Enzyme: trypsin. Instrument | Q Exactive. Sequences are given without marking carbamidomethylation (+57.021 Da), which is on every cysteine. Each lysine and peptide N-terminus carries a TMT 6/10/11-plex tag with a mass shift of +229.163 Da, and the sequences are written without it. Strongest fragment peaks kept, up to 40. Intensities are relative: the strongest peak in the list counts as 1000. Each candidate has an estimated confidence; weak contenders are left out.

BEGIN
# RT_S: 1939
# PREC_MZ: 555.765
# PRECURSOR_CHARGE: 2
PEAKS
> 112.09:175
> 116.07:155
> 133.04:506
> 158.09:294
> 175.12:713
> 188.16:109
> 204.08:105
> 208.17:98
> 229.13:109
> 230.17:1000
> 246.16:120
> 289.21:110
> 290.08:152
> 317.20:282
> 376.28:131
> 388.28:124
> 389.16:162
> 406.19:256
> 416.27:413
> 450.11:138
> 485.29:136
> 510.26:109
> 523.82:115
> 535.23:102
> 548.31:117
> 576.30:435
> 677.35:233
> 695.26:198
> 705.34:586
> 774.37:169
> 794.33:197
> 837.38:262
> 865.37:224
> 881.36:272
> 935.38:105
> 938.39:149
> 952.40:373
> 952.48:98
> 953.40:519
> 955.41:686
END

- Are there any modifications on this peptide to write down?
  None to report.

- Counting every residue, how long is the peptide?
  Residues: 7.

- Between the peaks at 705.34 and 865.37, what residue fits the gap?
  It works out to 160.03, which fits cysteine (C) with carbamidomethylation (residue mass 160.03).

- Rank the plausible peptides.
  - SVCECAR (99%)

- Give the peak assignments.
  230.17 -> whole tag | 175.12 -> y1 | 705.34 -> b4 | 133.04 -> C(cam) immonium | 576.30 -> b3 | 416.27 -> b2 | 158.09 -> y1-NH3 | 317.20 -> b1 | 837.38 -> a5 | 406.19 -> y3 | 677.35 -> a4 | 865.37 -> b5 | 695.26 -> y5 | 794.33 -> y6 | 112.09 -> R-NH3 immonium | 389.16 -> y3-NH3 | 290.08 -> int. CE | 450.11 -> int. CEC | 388.28 -> a2 | 246.16 -> y2 | 548.31 -> a3 | 289.21 -> a1 | 229.13 -> y2-NH3 | 535.23 -> y4

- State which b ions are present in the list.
  b1, b2, b3, b4 and b5.

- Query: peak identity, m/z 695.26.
  The peak at m/z 695.26 is the ion y5, which here means the last 5 residues (CECAR), charge 1+.

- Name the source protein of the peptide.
  Translation initiation factor eIF2B subunit beta (GCD7, P32502), residues 280 to 286.

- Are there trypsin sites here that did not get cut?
  Zero.